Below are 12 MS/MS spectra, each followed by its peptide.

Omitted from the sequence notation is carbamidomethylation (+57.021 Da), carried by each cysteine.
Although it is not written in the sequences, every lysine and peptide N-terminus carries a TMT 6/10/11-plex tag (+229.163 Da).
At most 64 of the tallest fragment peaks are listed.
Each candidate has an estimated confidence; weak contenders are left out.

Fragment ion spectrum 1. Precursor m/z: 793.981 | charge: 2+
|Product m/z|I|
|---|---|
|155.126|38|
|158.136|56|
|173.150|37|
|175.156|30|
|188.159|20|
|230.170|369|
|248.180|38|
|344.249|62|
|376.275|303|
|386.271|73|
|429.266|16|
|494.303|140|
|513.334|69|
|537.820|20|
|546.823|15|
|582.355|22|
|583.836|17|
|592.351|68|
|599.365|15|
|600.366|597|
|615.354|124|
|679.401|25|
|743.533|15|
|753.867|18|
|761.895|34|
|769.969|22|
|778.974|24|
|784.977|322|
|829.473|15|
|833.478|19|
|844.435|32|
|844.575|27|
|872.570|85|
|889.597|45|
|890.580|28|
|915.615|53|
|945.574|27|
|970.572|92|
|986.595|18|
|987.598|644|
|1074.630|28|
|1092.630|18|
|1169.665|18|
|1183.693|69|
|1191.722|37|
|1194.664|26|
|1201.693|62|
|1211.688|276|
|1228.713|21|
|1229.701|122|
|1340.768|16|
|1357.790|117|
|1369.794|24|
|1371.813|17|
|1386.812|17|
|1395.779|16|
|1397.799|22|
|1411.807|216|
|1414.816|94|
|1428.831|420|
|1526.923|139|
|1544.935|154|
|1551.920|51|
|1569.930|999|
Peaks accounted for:
- y1+ +K, 376.275
- y2+ +H, 513.334
- y3+ +S, 600.366
- y5+ +ED, 844.435
- y6+ +K, 1201.693
- b1+ +R, 386.271
- b2+ +K, 743.533
- b3+ +E, 872.570
- b4+ +D, 987.598
- b4++, 494.303
- b5+ +S, 1074.630
- b5++, 537.820
- b6+ +H, 1211.688
- y3-H2O+, 582.355
- y6-H2O+, 1183.693
- y6-H2O++, 592.351
- b4-NH3+, 970.572
- b6-NH3+, 1194.664
- a3+, 844.575
- p-H2O++, 784.977
- cleaved tag, 230.170
Hits:
1. RKEDSHK (0.99)
Monoisotopic mass: 1585.9509 Da

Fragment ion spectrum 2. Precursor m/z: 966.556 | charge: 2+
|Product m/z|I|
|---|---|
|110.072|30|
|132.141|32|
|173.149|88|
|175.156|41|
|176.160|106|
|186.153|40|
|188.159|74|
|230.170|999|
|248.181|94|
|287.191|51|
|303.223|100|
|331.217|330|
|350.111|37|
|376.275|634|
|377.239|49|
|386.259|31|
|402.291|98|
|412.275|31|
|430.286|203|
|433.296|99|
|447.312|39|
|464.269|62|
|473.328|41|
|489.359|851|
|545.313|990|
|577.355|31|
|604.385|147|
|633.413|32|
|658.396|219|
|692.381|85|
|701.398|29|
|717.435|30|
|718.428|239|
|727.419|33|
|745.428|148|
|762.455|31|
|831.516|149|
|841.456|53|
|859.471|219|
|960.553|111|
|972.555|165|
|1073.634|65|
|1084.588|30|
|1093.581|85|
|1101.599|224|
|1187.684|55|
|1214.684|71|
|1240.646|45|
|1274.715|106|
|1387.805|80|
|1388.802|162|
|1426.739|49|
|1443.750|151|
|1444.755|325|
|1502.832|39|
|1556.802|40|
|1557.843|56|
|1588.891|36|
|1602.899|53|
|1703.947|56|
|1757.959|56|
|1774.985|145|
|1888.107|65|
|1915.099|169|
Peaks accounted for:
- y1+ +K, 376.275
- y2+ +I, 489.359
- y3+ +D, 604.385
- y4+ +N, 718.428
- y5+ +I, 831.516
- y6+ +E, 960.553
- y7+ +L, 1073.634
- y8+ +N, 1187.684
- y9+ +S, 1274.715
- y10+ +L, 1387.805
- y11+ +D, 1502.832
- b1+ +T, 331.217
- b2+ +V, 430.286
- b3+ +D, 545.313
- b4+ +L, 658.396
- b5+ +S, 745.428
- b6+ +N, 859.471
- b7+ +L, 972.555
- b8+ +E, 1101.599
- b9+ +I, 1214.684
- b11+ +ND, 1443.750
- y4-NH3+, 701.398
- b2-H2O+, 412.275
- b5-H2O+, 727.419
- b6-H2O+, 841.456
- a1+, 303.223
- a2+, 402.291
- a5+, 717.435
- cleaved tag, 230.170
Hits:
1. TVDLSNLEINDIK (0.99)
Monoisotopic mass: 1931.0981 Da

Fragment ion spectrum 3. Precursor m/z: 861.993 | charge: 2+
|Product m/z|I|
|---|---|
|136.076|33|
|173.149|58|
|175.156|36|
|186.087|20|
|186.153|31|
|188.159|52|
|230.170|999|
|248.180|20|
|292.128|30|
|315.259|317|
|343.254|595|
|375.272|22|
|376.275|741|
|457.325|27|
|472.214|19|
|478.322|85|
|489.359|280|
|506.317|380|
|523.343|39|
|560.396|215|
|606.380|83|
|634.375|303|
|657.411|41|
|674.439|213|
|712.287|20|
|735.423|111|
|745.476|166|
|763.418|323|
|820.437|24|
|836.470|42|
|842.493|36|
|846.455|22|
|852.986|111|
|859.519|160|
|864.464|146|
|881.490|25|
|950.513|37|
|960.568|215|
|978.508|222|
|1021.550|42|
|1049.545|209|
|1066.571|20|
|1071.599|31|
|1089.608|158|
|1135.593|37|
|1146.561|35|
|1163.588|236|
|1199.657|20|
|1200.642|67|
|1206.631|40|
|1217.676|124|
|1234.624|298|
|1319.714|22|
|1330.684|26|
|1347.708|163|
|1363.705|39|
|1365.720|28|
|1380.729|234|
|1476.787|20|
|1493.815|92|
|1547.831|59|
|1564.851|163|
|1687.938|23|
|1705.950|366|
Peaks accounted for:
- y1+ +K, 376.275
- y2+ +I, 489.359
- y3+ +A, 560.396
- y4+ +N, 674.439
- y5+ +A, 745.476
- y6+ +N, 859.519
- y7+ +T, 960.568
- y8+ +E, 1089.608
- y9+ +Q, 1217.676
- y10+ +Y, 1380.729
- b1+ +L, 343.254
- b2+ +Y, 506.317
- b3+ +Q, 634.375
- b4+ +E, 763.418
- b5+ +T, 864.464
- b6+ +N, 978.508
- b7+ +A, 1049.545
- b8+ +N, 1163.588
- b9+ +A, 1234.624
- b10+ +I, 1347.708
- y4-NH3+, 657.411
- y6-NH3+, 842.493
- y8-H2O+, 1071.599
- y9-H2O+, 1199.657
- y9-NH3+, 1200.642
- y10-NH3+, 1363.705
- b5-H2O+, 846.455
- b8-NH3+, 1146.561
- b10-NH3+, 1330.684
- a1+, 315.259
- a2+, 478.322
- a3+, 606.380
- a4+, 735.423
- a5+, 836.470
- a6+, 950.513
- a7+, 1021.550
- a8+, 1135.593
- a9+, 1206.631
- a10+, 1319.714
- p-H2O++, 852.986
- internal NA, 186.087
- internal YQ, 292.128
- immonium Y, 136.076
- cleaved tag, 230.170
Hits:
1. LYQETNANAIK (0.99)
Monoisotopic mass: 1721.9718 Da

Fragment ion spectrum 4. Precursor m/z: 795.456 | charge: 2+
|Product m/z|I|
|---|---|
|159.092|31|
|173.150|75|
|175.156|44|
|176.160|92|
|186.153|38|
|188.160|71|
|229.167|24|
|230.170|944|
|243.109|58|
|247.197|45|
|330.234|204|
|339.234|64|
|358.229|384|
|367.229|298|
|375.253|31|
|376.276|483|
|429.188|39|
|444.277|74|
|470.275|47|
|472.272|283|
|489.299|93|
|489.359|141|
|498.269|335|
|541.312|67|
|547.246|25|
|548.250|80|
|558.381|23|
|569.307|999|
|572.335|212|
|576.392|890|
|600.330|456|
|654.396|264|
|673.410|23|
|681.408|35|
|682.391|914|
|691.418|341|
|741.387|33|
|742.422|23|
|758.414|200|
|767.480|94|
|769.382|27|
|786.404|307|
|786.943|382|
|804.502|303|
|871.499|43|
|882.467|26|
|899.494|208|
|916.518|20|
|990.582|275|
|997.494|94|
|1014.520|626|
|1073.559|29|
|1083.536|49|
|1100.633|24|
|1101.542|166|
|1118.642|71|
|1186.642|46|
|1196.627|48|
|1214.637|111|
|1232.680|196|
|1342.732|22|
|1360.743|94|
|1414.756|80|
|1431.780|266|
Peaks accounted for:
- y1+ +K, 376.276
- y2+ +L, 489.359
- y3+ +S, 576.392
- y4+ +D, 691.418
- y5+ +L, 804.502
- y6+ +W, 990.582
- y7+ +Q, 1118.642
- y8+ +N, 1232.680
- b1+ +Q, 358.229
- b2+ +N, 472.272
- b3+ +Q, 600.330
- b4+ +W, 786.404
- b5+ +L, 899.494
- b6+ +D, 1014.520
- b7+ +S, 1101.542
- b8+ +L, 1214.637
- y3-H2O+, 558.381
- y4-H2O+, 673.410
- y7-H2O+, 1100.633
- b4-NH3+, 769.382
- b5-NH3+, 882.467
- b6-NH3+, 997.494
- b7-H2O+, 1083.536
- b8-H2O+, 1196.627
- a1+, 330.234
- a2+, 444.277
- a3+, 572.335
- a4+, 758.414
- a5+, 871.499
- a7+, 1073.559
- a8+, 1186.642
- p-NH3++, 786.943
- internal NQ, 243.109
- internal NQW, 429.188
- immonium W, 159.092
- cleaved tag, 230.170
Hits:
1. QNQWLDSLK (0.99)
Monoisotopic mass: 1588.8979 Da

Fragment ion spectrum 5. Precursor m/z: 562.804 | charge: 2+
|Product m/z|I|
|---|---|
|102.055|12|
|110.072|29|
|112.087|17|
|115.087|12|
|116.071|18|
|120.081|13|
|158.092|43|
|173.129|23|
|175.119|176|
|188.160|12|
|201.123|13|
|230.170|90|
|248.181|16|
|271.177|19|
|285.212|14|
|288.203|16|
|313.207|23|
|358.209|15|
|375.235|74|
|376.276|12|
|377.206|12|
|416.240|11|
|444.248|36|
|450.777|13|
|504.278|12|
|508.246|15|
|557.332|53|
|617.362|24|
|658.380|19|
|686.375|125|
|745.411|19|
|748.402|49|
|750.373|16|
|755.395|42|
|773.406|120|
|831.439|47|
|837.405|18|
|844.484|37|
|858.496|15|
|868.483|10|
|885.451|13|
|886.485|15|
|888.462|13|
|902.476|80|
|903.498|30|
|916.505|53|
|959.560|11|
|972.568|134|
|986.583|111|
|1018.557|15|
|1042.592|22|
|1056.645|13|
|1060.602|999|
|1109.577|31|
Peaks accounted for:
- y1+ +R, 175.119
- y2+ +I, 288.203
- y3+ +S, 375.235
- y4+ +E, 504.278
- y5+ +L, 617.362
- y6+ +M, 748.402
- b1+ +M[Oxidation], 377.206
- b2+ +M, 508.246
- b4+ +LE, 750.373
- b5+ +S, 837.405
- y1-NH3+, 158.092
- y2-NH3+, 271.177
- y3-NH3+, 358.209
- b2-CH4SO+, 444.248
- b3-CH4SO+, 557.332
- b4-CH4SO+, 686.375
- b5-CH4SO+, 773.406
- b6-CH4SO+, 886.485
- immonium E, 102.055
- immonium R-NH3, 112.087
- cleaved tag, 230.170
Hits:
1. M[Oxidation]MLESIR (0.99)
Monoisotopic mass: 1123.5932 Da

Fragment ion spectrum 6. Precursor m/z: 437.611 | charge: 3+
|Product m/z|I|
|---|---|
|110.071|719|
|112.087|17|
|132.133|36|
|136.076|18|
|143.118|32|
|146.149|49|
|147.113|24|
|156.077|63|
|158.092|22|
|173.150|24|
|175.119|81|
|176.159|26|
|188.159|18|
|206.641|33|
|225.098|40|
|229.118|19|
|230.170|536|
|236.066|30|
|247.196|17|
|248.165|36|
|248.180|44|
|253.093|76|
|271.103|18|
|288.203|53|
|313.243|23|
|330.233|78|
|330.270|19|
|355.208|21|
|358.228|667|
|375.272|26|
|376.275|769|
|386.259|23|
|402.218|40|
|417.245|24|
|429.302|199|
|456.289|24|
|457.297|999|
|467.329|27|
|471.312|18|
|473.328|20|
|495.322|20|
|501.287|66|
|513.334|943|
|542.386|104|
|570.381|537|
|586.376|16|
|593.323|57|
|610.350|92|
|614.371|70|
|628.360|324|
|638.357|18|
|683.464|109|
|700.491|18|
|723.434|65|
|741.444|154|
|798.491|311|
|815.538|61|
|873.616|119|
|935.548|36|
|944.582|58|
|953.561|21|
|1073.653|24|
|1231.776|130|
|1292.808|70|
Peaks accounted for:
- y1+ +K, 376.275
- y2+ +H, 513.334
- y3+ +D, 628.360
- y4+ +L, 741.444
- b1+ +Q, 358.228
- b2+ +V, 457.297
- b3+ +I, 570.381
- b4+ +L, 683.464
- b5+ +D, 798.491
- b6+ +H, 935.548
- y2-H2O+, 495.322
- y3-H2O+, 610.350
- y4-H2O+, 723.434
- a1+, 330.233
- a2+, 429.302
- a3+, 542.386
- internal DH-CO, 225.098
- internal LD, 229.118
- internal DH, 253.093
- immonium H, 110.071
- cleaved tag, 230.170
Hits:
1. QVILDHK (0.99)
Monoisotopic mass: 1309.8124 Da

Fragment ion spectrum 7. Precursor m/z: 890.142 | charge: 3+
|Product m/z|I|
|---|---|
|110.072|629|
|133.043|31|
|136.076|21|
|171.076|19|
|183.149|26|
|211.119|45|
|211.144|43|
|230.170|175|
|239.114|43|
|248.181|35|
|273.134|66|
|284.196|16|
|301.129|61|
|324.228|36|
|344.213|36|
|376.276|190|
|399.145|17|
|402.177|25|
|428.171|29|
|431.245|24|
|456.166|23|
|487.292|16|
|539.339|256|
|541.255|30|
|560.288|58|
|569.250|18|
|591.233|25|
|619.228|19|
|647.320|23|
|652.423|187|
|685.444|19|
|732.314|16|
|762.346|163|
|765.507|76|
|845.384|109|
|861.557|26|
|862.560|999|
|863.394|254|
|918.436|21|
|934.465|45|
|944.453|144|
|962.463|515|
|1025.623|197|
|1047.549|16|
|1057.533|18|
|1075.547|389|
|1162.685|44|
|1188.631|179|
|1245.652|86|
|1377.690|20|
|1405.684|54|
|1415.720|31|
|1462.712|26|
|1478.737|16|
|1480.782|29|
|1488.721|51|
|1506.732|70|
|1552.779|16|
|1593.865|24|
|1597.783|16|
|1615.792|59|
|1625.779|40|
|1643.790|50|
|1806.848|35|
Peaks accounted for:
- y1+ +K, 376.276
- y2+ +Y, 539.339
- y3+ +L, 652.423
- y4+ +L, 765.507
- y5+ +P, 862.560
- y6+ +Y, 1025.623
- y7+ +H, 1162.685
- y10+ +GCT, 1480.782
- y11+ +L, 1593.865
- b1+ +N, 344.213
- b2+ +S, 431.245
- b3+ +E, 560.288
- b4+ +S, 647.320
- b5+ +D, 762.346
- b6+ +T, 863.394
- b7+ +V, 962.463
- b8+ +I, 1075.547
- b9+ +L, 1188.631
- b10+ +G, 1245.652
- b11+ +C, 1405.684
- b12+ +T, 1506.732
- b13+ +H, 1643.790
- b14+ +Y, 1806.848
- b6-H2O+, 845.384
- b7-H2O+, 944.453
- b8-H2O+, 1057.533
- b12-H2O+, 1488.721
- b13-H2O+, 1625.779
- a7+, 934.465
- a8+, 1047.549
- a11+, 1377.690
- a12+, 1478.737
- a13+, 1615.792
- internal PL-CO, 183.149
- internal TH-CO, 211.119
- internal PL, 211.144
- internal TH, 239.114
- internal HY-CO, 273.134
- internal ILG, 284.196
- internal HY, 301.129
- internal PLL, 324.228
- internal CTH, 399.145
- internal THY, 402.177
- internal GCTH, 456.166
- internal YPLL, 487.292
- immonium H, 110.072
- immonium C(cam), 133.043
- immonium Y, 136.076
- cleaved tag, 230.170
Hits:
1. NSESDTVILGCTHYPLLYK (0.99)
Monoisotopic mass: 2667.3984 Da

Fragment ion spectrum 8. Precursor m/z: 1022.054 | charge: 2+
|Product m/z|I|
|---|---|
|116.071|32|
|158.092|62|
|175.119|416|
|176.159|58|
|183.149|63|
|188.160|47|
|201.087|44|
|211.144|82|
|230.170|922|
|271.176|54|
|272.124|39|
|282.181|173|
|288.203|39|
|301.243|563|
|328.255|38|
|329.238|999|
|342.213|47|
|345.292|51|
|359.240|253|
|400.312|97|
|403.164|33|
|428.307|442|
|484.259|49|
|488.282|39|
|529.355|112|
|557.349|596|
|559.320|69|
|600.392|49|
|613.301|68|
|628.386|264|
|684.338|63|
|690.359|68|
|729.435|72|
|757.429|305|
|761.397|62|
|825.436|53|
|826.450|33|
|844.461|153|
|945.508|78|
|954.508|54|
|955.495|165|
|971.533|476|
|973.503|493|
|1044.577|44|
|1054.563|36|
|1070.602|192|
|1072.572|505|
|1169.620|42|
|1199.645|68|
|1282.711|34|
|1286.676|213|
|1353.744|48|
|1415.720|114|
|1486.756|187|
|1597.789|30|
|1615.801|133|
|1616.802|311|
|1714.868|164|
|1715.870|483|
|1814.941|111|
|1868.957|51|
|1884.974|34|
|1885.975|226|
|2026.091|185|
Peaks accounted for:
- y1+ +R, 175.119
- y2+ +L, 288.203
- y3+ +A, 359.240
- y4+ +E, 488.282
- y5+ +A, 559.320
- y6+ +M, 690.359
- y7+ +A, 761.397
- y9+ +PL, 971.533
- y10+ +V, 1070.602
- y11+ +E, 1199.645
- y12+ +S, 1286.676
- y13+ +E, 1415.720
- y14+ +A, 1486.756
- y15+ +E, 1615.801
- y16+ +V, 1714.868
- b1+ +V, 329.238
- b2+ +V, 428.307
- b3+ +E, 557.349
- b4+ +A, 628.386
- b5+ +E, 757.429
- b6+ +S, 844.461
- b7+ +E, 973.503
- b8+ +V, 1072.572
- b9+ +P, 1169.620
- b10+ +L, 1282.711
- b11+ +A, 1353.744
- y1-NH3+, 158.092
- y2-NH3+, 271.176
- y3-NH3+, 342.213
- y9-NH3+, 954.508
- y15-H2O+, 1597.789
- b6-H2O+, 826.450
- b7-H2O+, 955.495
- b8-H2O+, 1054.563
- a1+, 301.243
- a2+, 400.312
- a3+, 529.355
- a4+, 600.392
- a5+, 729.435
- a7+, 945.508
- a8+, 1044.577
- internal PL-CO, 183.149
- internal EA, 201.087
- internal PL, 211.144
- internal AEA, 272.124
- internal PLA, 282.181
- internal AMAE, 403.164
- internal PLAMA, 484.259
- internal PLAMAE, 613.301
- cleaved tag, 230.170
Hits:
1. VVEAESEVPLAMAEALR (0.99)
Monoisotopic mass: 2042.0921 Da

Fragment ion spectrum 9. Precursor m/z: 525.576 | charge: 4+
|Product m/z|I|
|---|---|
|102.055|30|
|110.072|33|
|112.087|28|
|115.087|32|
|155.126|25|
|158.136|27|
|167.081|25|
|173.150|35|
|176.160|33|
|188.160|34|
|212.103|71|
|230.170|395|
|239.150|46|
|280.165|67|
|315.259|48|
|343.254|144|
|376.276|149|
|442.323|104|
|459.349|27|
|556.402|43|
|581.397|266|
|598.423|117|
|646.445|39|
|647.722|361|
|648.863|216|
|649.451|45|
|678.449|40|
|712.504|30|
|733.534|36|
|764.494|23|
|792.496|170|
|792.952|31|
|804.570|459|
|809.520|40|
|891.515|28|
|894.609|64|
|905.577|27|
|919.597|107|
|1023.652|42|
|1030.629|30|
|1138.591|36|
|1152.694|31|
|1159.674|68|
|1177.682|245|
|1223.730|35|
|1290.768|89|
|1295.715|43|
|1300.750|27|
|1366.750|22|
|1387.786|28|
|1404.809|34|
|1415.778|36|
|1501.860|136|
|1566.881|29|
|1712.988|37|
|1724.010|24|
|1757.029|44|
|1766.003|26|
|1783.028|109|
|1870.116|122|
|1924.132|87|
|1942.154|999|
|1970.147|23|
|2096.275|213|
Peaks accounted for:
- y1+ +K, 376.276
- y2+ +K, 733.534
- y10+, 1757.029
- b1+ +L, 343.254
- b2+ +V, 442.323
- b6+, 919.597
- b9+ +M[Oxidation]NW, 1366.750
- b10+ +K, 1724.010
- a1+, 315.259
- immonium H, 110.072
- immonium R-NH3, 112.087
- cleaved tag, 230.170
Hits:
1. LVAHRLM[Oxidation]NWKK (0.90)
Monoisotopic mass: 2098.2806 Da

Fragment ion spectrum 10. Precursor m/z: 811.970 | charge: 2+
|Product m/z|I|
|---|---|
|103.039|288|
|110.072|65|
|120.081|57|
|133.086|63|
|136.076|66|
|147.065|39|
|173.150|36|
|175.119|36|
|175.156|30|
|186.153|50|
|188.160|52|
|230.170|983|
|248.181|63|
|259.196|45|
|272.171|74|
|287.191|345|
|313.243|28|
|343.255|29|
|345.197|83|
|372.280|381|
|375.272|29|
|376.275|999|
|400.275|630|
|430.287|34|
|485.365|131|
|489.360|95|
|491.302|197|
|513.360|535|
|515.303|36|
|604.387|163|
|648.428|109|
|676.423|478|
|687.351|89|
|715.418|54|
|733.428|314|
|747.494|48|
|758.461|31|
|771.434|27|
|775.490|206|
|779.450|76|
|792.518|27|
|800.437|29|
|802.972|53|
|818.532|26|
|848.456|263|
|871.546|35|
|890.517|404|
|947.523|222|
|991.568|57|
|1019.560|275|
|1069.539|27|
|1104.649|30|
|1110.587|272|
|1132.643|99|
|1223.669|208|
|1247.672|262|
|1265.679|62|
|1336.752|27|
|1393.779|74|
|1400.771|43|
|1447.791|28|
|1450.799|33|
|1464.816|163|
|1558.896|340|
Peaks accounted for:
- y1+ +K, 376.275
- y2+ +D, 491.302
- y3+ +I, 604.387
- y4+ +E, 733.428
- y5+ +D, 848.456
- y6+ +V, 947.523
- y7+ +Y, 1110.587
- y8+ +I, 1223.669
- y9+ +I, 1336.752
- b1+ +G, 287.191
- b2+ +I, 400.275
- b3+ +I, 513.360
- b4+ +Y, 676.423
- b5+ +V, 775.490
- b6+ +D, 890.517
- b7+ +E, 1019.560
- b8+ +I, 1132.643
- b9+ +D, 1247.672
- y4-H2O+, 715.418
- a1+, 259.196
- a2+, 372.280
- a3+, 485.365
- a4+, 648.428
- a5+, 747.494
- a7+, 991.568
- a8+, 1104.649
- p-H2O++, 802.972
- immonium Y, 136.076
- cleaved tag, 230.170
Hits:
1. GIIYVDEIDK (0.99)
Monoisotopic mass: 1621.9333 Da

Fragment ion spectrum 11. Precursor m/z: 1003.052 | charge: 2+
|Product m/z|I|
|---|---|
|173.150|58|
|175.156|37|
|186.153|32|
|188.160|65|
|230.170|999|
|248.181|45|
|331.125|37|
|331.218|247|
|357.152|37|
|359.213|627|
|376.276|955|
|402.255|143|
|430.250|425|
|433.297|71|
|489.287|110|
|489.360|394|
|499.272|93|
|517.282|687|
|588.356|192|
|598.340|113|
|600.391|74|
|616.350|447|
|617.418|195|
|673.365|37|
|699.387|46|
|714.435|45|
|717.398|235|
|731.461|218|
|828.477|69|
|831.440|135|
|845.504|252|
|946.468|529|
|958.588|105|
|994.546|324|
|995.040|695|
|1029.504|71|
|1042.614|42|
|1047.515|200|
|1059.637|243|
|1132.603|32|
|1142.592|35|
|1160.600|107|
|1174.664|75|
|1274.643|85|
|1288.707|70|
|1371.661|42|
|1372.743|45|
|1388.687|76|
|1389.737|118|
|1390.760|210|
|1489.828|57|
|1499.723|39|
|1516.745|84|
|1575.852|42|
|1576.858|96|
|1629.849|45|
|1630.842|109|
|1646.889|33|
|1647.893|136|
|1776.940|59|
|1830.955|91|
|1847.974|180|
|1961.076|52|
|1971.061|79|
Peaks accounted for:
- y1+ +K, 376.276
- y2+ +I, 489.360
- y3+ +Q, 617.418
- y4+ +N, 731.461
- y5+ +N, 845.504
- y6+ +L, 958.588
- y7+ +T, 1059.637
- y8+ +D, 1174.664
- y9+ +N, 1288.707
- y12+ +SVT, 1575.852
- y13+ +A, 1646.889
- b1+ +E, 359.213
- b2+ +A, 430.250
- b3+ +S, 517.282
- b4+ +V, 616.350
- b5+ +T, 717.398
- b6+ +N, 831.440
- b7+ +D, 946.468
- b8+ +T, 1047.515
- b9+ +L, 1160.600
- b10+ +N, 1274.643
- b11+ +N, 1388.687
- b12+ +Q, 1516.745
- y3-NH3+, 600.391
- y4-NH3+, 714.435
- y5-NH3+, 828.477
- y7-NH3+, 1042.614
- b3-H2O+, 499.272
- b4-H2O+, 598.340
- b5-H2O+, 699.387
- b8-H2O+, 1029.504
- b9-H2O+, 1142.592
- b11-NH3+, 1371.661
- b12-NH3+, 1499.723
- a1+, 331.218
- a2+, 402.255
- a3+, 489.287
- a4+, 588.356
- a9+, 1132.603
- p-NH3++, 994.546
- internal TND, 331.125
- internal NNQ, 357.152
- cleaved tag, 230.170
- p-NH3++ isotope, 995.040
Hits:
1. EASVTNDTLNNQIK (0.99)
Monoisotopic mass: 2004.0893 Da

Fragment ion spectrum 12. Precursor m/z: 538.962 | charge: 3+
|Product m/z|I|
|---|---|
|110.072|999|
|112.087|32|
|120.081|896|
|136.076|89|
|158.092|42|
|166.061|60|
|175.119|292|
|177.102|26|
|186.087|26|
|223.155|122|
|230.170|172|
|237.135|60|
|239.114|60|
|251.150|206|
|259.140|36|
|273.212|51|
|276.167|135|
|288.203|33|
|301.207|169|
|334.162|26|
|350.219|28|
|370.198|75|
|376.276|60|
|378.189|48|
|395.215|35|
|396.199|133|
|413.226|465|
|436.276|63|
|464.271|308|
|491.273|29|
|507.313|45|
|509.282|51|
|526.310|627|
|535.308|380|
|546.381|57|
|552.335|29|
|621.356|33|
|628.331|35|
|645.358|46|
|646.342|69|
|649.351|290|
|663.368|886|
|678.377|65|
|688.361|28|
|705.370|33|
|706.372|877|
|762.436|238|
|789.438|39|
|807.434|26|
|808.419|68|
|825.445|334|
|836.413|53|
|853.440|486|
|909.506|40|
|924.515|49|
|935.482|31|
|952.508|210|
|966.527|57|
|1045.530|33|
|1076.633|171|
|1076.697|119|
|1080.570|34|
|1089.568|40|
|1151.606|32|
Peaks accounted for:
- y1+ +R, 175.119
- y2+ +T, 276.167
- y3+ +H, 413.226
- y4+ +L, 526.310
- y5+ +H, 663.368
- y6+ +V, 762.436
- y7+ +F, 909.506
- y8+ +G, 966.527
- y9+ +N, 1080.570
- y10+ +A, 1151.606
- b1+ +A, 301.207
- b2+ +Y, 464.271
- b3+ +A, 535.308
- b4+ +N, 649.351
- b5+ +G, 706.372
- b6+ +F, 853.440
- b7+ +V, 952.508
- b8+ +H, 1089.568
- y1-NH3+, 158.092
- y2-NH3+, 259.140
- y3-H2O+, 395.215
- y3-NH3+, 396.199
- y4-NH3+, 509.282
- y5-H2O+, 645.358
- y5-NH3+, 646.342
- b5-H2O+, 688.361
- b6-NH3+, 836.413
- b7-NH3+, 935.482
- a1+, 273.212
- a2+, 436.276
- a3+, 507.313
- a4+, 621.356
- a5+, 678.377
- a6+, 825.445
- a7+, 924.515
- internal AN, 186.087
- internal HL-CO, 223.155
- internal VH, 237.135
- internal HT, 239.114
- internal HL, 251.150
- internal VHL, 350.219
- immonium H, 110.072
- immonium R-NH3, 112.087
- immonium F, 120.081
- immonium Y, 136.076
- cleaved tag, 230.170
Hits:
1. AYANGFVHLHTR (0.99)
Monoisotopic mass: 1613.8629 Da

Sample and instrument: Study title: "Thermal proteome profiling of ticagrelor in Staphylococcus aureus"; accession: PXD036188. Sample from Staphylococcus aureus. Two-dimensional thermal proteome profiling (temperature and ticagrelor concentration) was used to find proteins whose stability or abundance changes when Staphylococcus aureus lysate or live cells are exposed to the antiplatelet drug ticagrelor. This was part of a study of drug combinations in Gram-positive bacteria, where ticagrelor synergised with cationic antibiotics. Enzyme: trypsin. Run on Q Exactive.